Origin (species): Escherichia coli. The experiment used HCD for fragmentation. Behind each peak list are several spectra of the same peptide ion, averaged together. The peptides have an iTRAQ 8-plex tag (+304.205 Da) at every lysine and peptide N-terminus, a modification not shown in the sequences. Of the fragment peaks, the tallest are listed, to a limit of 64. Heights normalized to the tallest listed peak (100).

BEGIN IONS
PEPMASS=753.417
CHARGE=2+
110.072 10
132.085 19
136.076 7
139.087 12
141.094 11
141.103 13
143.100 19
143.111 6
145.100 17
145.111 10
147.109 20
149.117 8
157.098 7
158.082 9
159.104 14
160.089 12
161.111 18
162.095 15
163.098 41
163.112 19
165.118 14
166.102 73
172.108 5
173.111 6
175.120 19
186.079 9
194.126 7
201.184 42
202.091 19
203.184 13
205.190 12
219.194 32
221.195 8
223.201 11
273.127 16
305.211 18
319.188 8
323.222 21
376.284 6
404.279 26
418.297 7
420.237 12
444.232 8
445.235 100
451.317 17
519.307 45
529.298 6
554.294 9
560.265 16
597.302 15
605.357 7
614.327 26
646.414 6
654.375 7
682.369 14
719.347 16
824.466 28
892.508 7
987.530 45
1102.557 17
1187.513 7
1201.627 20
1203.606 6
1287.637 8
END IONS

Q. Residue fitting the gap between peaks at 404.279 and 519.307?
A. The difference is 115.028, which corresponds to aspartate (D), residue mass 115.027.

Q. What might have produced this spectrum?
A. VDYPLPPTGSR
Assignment confidence: high, 99%

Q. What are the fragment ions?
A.
- Y immonium, 136.076
- y1, 175.120
- cleaved tag, 305.211
- a1, 376.284
- b1, 404.279
- b2, 519.307
- y6-NH3, 597.302
- y6, 614.327
- a3, 654.375
- b3, 682.369
- y8, 824.466
- b5, 892.508
- y9, 987.530
- y10, 1102.557